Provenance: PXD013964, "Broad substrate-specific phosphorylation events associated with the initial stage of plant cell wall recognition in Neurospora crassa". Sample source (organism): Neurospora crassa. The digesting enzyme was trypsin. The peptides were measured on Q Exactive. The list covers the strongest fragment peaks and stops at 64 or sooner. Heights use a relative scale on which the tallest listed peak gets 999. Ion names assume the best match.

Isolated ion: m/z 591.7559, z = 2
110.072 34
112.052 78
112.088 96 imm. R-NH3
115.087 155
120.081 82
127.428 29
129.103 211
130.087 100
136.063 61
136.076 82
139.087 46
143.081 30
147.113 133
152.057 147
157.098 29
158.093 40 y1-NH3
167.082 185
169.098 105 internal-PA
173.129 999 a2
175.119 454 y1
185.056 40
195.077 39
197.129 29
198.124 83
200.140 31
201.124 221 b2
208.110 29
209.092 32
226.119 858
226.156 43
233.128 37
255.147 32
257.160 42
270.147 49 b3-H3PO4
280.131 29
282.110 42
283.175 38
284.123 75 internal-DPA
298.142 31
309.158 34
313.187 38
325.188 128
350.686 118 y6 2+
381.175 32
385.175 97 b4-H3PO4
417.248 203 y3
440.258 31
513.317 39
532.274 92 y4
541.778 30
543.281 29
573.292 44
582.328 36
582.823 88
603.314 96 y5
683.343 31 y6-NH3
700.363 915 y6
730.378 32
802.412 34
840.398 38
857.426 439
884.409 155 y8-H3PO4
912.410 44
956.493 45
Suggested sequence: SIS[Phospho]DPADLER
Chance of being right: 0.99
Calculated monoisotopic mass: 1181.4965 Da
Precursor mass error: +0.6 ppm
Matched intensity: 48%
Backbone bonds with an ion: 6 of 9
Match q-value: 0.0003
Protein's organism: Neurospora crassa
Measured neutral mass: 1181.497 Da
Residues the ladder does not order: S1-I2, S3-D4, L8-E9